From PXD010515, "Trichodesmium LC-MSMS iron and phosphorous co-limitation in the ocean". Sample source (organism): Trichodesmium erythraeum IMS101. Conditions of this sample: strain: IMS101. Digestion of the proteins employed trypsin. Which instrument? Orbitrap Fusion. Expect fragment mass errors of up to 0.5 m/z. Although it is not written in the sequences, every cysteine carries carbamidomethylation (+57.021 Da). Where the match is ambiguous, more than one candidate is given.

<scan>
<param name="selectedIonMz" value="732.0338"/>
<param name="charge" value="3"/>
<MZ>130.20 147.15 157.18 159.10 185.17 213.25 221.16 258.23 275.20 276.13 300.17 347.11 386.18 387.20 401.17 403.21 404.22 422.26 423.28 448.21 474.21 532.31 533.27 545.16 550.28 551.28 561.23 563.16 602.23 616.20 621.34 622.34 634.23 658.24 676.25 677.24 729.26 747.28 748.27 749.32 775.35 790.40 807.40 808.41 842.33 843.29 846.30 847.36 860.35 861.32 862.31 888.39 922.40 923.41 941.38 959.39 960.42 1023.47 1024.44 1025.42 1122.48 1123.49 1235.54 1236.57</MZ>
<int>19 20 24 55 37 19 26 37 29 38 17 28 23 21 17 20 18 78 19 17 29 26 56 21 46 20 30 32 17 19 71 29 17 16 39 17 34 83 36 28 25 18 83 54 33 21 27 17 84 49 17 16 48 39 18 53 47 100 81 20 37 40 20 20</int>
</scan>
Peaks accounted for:
y1+: 147.15
a2+: 157.18
Imm-W: 159.10
b2+: 185.17
y2+: 275.20
b3+: 300.17
b4+: 401.17
y3+: 422.26
y3+ isotope: 423.28
y4-H2O+: 532.31
y4-NH3+ or a5+: 533.27
y4+: 550.28
y4+ isotope: 551.28
b5+: 561.23
y5+: 621.34
y5+ isotope: 622.34
b6-H2O+: 658.24
b6+: 676.25
b6+ isotope: 677.24
b7-H2O+: 729.26
b7+: 747.28
b7+ isotope: 748.27
y6-NH3+: 790.40
y6+: 807.40
y6+ isotope: 808.41
b8-H2O+: 842.33
b8-H2O+ isotope: 843.29
b8+: 860.35
b8+ isotope: 861.32
y15-H2O++: 888.39
y7+: 922.40
b9-H2O+: 941.38
b9+: 959.39
y8+: 1023.47
y9+: 1122.48
y10+: 1235.54
Possible sequences:
- LADTCDALVLVTDWAQFQK: very strong
Chemical formula: C98H152N24O31S; Precursor error: +0.9 ppm; Bond coverage: 17 of 18; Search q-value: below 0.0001; Protein: UDP-glucose 6-dehydrogenase (Tery_2477, Q111Y8); Residues: 414-432; Species: Trichodesmium erythraeum; Order not fixed by the main ion series: L1-A2